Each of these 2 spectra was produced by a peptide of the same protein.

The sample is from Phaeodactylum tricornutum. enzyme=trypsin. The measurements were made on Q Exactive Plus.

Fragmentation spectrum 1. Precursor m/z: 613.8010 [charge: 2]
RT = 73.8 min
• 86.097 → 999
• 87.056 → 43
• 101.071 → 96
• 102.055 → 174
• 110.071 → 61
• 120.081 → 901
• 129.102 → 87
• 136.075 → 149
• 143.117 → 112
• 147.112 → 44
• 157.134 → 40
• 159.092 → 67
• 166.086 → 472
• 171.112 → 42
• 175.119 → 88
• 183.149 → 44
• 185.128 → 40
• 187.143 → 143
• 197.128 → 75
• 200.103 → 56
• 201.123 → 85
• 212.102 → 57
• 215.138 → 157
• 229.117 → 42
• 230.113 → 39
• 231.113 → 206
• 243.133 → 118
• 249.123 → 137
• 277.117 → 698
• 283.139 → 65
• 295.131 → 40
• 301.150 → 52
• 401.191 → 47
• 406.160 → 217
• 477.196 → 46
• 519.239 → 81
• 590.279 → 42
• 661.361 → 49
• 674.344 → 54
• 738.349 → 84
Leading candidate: FEEIAQTLEF (prob. 0.99)
Fragment ions: 86.097 imm L/I | 101.071 imm Q | 102.055 imm E | 120.081 imm F | 157.134 int. IA-CO | 166.086 y1 | 185.128 int. IA | 187.143 int. TL-CO | 197.128 int. TL-H2O | 200.103 int. AQ | 212.102 int. QT-H2O | 215.138 int. TL | 230.113 int. QT | 243.133 int. EI | 249.123 a2 | 277.117 b2 | 283.139 int. AQT-H2O | 295.131 y2 | 301.150 int. AQT | 406.160 b3 | 519.239 b4 | 590.279 b5

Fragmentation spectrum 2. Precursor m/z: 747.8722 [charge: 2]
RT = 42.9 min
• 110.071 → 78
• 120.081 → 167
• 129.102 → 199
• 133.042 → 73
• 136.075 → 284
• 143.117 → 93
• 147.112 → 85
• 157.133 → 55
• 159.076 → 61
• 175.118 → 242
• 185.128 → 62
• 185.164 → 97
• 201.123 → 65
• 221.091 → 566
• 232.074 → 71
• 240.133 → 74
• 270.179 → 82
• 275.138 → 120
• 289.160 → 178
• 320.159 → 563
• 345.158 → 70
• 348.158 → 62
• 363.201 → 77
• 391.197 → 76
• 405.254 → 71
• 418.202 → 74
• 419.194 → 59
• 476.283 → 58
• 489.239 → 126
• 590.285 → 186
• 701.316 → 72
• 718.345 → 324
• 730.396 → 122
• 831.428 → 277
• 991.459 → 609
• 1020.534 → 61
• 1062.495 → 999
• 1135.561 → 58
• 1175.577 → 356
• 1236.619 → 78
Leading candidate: YGVIAC[+57.0215]IQTAENR (prob. 0.99)
Fragment ions: 133.042 imm C(cam) | 136.075 imm Y | 157.133 int. IA-CO | 175.118 y1 | 185.128 int. IA | 221.091 b2 | 232.074 int. AC[+57.0215] | 270.179 int. GVI | 289.160 y2 | 320.159 b3 | 345.158 int. IAC[+57.0215] | 418.202 y3 | 489.239 y4 | 590.285 y5 | 701.316 y6-NH3 | 718.345 y6 | 831.428 y7 | 991.459 y8 | 1062.495 y9 | 1175.577 y10

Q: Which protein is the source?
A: Uncharacterized protein (PTTT1_LOCUS44190, A0A8J9XB89).

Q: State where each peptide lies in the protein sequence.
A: YGVIACIQTAENR (85-97), FEEIAQTLEF (400-409).

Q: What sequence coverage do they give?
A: 23 of the 409 residues, or 6%.